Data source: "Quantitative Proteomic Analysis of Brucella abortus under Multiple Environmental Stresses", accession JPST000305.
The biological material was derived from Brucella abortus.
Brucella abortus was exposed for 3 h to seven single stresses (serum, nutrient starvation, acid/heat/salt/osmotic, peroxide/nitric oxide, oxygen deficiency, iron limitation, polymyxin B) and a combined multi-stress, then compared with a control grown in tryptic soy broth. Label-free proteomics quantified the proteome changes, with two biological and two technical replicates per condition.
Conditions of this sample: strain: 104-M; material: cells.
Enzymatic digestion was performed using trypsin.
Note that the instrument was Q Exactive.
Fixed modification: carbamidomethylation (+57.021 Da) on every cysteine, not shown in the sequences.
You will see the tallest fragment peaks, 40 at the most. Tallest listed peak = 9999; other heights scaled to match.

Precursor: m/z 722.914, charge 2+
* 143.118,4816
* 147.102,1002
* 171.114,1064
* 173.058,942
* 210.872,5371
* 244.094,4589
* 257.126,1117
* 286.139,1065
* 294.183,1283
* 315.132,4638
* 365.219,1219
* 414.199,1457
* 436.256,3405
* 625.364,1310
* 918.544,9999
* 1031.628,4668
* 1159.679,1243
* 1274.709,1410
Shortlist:
1. AVDGALGAQLLAAFK, 0.99
Molecular formula: C66H109N17O19
Explained intensity: 76%
From protein: Acetyltransferase component of pyruvate dehydrogenase complex (BruAb2_0033, Q57A49)
Precursor neutral mass: 1443.813 Da
Labelled peaks: a2 (143.118), b2 (171.114), internal DG (173.058), internal DGA (244.094), internal GAQ (257.126), b3 (286.139), y2 (294.183), y3 (365.219), b5 (414.199), y4 (436.256), y9 (918.544), y10 (1031.628), y12 (1159.679), y13 (1274.709)